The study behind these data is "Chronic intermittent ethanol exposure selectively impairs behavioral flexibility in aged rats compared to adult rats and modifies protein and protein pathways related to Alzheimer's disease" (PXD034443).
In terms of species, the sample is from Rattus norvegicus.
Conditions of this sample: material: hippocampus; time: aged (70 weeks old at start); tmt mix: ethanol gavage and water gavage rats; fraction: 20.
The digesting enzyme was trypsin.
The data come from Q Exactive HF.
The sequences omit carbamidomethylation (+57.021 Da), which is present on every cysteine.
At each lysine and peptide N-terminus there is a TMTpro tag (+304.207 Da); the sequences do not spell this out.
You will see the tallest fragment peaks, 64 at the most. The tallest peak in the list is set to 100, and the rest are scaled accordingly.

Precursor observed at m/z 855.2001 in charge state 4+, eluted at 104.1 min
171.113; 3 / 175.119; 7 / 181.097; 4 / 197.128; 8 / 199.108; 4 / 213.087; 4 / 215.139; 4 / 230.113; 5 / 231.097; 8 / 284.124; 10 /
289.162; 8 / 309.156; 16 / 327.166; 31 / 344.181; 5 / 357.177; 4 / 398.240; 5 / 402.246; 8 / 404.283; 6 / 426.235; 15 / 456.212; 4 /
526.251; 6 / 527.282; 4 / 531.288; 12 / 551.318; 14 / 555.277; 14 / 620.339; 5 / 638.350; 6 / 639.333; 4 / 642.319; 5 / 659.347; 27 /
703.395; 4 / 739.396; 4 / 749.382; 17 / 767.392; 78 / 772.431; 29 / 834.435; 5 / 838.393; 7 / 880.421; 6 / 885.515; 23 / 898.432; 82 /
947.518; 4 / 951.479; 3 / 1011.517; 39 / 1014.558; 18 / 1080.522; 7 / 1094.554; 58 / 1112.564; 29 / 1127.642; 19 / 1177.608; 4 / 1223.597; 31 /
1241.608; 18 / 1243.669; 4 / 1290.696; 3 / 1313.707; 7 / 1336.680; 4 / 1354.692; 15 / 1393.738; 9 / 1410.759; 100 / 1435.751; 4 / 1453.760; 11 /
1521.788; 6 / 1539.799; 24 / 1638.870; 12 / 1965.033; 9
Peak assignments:
- 171.11: PT-CO internal
- 175.12: y1
- 181.10: PT-H2O internal
- 197.13: VP internal
- 199.11: PT internal
- 213.09: TE-H2O internal
- 215.14: LT internal
- 230.11: TQ internal
- 231.10: TE internal
- 284.12: PAD internal
- 289.16: y2
- 309.16: PTQ-H2O internal
- 327.17: PTQ internal
- 344.18: LTE internal
- 357.18: QVE internal
- 402.25: y3
- 404.28: b1
- 426.24: VPTQ internal
- 526.25: PADLE internal
- 531.29: y4
- 551.32: b2
- 555.28: PTQVE internal
- 620.34: b3-H2O
- 638.35: b3
- 639.33: PADLEL internal
- 642.32: y5-NH3
- 659.35: y5
- 703.40: b4-CH4SO
- 739.40: a4
- 749.38: b4-H2O
- 767.39: b4
- 772.43: y6
- 834.44: b5-CH4SO
- 880.42: b5-H2O
- 885.52: y7
- 898.43: b5
- 947.52: b6-CH4SO
- 1011.52: b6
- 1014.56: y8
- 1094.55: b7-H2O
- 1112.56: b7
- 1127.64: y9
- 1177.61: b8-CH4SO
- 1223.60: b8-H2O
- 1241.61: b8
- 1290.70: b9-CH4SO
- 1313.71: y11
- 1336.68: b9-H2O
- 1354.69: b9
- 1393.74: y12-NH3
- 1410.76: y12
- 1435.75: b10-H2O
- 1453.76: b10
- 1521.79: y13-H2O
- 1539.80: y13
- 1638.87: y14
- 1965.03: y17
Rank 1: VM(ox)SEMLTELVPTQVEPADLELLQELNR
Probability correct: 0.99
Calculated monoisotopic mass: 3416.7743 Da; Bonds covered: 23 of 26; Protein: Target of myb1 homolog (Chicken), isoform CRA_a (Tom1, A6JY95); Position in protein: 233-259; Organism: Rattus norvegicus; Residues the ladder does not order: P11-Q13, A17-D18